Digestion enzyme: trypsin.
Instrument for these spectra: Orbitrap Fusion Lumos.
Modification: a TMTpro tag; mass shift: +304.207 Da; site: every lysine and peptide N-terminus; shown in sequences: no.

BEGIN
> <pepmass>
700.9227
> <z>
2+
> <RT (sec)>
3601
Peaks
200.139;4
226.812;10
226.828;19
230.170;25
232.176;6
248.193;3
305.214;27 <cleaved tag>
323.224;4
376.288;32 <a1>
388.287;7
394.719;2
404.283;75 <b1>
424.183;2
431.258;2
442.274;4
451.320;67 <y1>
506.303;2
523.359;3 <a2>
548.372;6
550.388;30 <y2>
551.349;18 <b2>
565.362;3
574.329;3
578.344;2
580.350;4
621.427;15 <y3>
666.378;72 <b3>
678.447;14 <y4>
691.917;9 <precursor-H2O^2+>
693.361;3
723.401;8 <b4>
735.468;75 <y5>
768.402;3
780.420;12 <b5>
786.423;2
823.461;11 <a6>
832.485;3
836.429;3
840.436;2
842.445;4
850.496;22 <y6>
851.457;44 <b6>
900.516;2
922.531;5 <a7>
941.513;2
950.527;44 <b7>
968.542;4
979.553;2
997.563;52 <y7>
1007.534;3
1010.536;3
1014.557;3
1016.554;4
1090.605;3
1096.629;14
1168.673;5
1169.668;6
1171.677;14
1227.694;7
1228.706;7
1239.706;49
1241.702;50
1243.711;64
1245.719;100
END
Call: VFN[Deamidated]GGAVK
Posterior probability: 99%
PTMs: deamidation on N3; Molecular formula: C52[13C]14H107N11[15N]4O17; Calculated monoisotopic mass: 1399.8320 Da; Error: -0.9 ppm; Matched intensity: 57%; Backbone bonds with an ion: 7 of 7; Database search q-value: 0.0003; Observed mass: 1399.831 Da